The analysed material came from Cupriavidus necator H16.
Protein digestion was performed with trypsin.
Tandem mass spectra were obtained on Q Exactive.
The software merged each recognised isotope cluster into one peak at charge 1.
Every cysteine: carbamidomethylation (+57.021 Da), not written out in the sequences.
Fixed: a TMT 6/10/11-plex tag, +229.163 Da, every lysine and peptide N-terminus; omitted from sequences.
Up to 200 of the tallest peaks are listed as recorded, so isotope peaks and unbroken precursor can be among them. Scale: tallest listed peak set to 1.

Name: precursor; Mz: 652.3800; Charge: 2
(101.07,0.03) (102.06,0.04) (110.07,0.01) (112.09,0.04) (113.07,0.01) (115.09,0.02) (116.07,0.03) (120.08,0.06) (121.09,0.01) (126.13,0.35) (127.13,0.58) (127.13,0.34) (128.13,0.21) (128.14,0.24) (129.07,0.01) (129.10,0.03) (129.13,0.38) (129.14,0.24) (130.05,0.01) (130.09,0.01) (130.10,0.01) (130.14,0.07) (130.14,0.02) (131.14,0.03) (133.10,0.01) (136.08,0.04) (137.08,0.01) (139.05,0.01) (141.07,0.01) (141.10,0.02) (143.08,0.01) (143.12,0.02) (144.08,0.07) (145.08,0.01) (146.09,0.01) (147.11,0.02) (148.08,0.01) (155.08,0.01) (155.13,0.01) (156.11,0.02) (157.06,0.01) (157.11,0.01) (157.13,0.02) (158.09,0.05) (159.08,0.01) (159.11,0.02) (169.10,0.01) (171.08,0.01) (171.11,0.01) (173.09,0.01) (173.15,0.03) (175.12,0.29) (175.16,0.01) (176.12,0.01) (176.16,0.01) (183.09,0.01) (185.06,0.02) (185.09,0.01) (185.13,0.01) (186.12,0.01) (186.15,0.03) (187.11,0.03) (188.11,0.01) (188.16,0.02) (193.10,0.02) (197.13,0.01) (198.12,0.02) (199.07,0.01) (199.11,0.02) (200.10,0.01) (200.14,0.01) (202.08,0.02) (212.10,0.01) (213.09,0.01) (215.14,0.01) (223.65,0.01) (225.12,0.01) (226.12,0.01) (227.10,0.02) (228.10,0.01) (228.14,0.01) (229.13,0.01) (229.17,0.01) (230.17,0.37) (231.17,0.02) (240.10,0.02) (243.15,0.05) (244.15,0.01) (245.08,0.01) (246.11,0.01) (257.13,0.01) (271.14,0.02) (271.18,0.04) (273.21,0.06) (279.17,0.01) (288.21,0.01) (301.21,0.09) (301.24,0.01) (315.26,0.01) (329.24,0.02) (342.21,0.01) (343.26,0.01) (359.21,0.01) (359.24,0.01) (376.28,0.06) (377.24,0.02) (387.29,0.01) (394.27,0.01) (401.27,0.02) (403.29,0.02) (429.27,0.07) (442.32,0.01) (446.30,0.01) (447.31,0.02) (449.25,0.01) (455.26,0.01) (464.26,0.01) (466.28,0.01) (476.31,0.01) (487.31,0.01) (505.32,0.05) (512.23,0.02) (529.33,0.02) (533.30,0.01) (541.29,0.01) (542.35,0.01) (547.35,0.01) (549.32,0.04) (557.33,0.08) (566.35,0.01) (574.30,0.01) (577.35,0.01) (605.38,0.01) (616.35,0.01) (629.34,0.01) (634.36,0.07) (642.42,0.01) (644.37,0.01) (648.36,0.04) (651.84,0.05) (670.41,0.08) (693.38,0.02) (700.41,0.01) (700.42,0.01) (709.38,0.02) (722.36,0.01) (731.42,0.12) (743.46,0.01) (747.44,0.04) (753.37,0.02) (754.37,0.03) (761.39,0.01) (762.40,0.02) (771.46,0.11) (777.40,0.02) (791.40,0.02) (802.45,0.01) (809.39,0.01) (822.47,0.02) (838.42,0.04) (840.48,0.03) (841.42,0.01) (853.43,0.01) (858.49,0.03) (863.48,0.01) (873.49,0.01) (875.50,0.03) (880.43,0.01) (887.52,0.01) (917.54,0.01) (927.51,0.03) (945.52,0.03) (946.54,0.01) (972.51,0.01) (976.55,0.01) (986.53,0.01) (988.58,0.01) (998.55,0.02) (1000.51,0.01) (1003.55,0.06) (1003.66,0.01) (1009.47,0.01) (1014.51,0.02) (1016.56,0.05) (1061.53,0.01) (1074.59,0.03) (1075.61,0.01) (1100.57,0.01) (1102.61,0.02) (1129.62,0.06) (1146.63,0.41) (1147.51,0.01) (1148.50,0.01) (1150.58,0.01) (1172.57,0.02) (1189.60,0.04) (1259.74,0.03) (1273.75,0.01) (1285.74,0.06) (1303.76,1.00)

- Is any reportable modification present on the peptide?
  Modifications to report: none.

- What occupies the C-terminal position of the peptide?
  It is arginine (R).

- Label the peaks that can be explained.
  175.12 y1 +R, 288.21 y2 +I, 359.24 y3 +A, 533.30 y5 +SS, 634.36 y6 +T, 747.44 y7 +L, 875.50 y8 +Q, 1003.55 y9 +Q, 301.21 b1 +A, 429.27 b2 +Q, 557.33 b3 +Q, 670.41 b4 +L, 771.46 b5 +T, 858.49 b6 +S, 945.52 b7 +S, 1016.56 b8 +A, 157.11 y1-18, 158.09 y1-17, 271.18 y2-17, 342.21 y3-17, 616.35 y6-18, 986.53 y9-17, 840.48 b6-18, 927.51 b7-18, 998.55 b8-18, 273.21 a1, 401.27 a2, 529.33 a3, 642.42 a4, 743.46 a5, 1303.76 precursor, 228.10 int SSA-18, 246.11 int SSA, 101.07 imm(Q), 112.09 imm(R-17), 230.17 whole tag, 126.13 tag reporter, 127.13 tag reporter, 127.13 tag reporter, 128.13 tag reporter, 128.14 tag reporter, 129.13 tag reporter, 129.14 tag reporter, 130.14 tag reporter, 130.14 tag reporter, 131.14 tag reporter, 176.12 y1 iso1, 231.17 whole tag iso1

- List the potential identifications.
  1. AQQLTSSAIR (99%)

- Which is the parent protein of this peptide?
  PLP-dependent aminotransferase family protein (H16_A2662, Q0K8C9), residues 9 to 18.

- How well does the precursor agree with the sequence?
  Calc. m/z 652.3802, error -0.3 ppm.

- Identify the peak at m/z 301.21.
  Ion b1 is the peak at m/z 301.21: the first residue (A), charge 1+.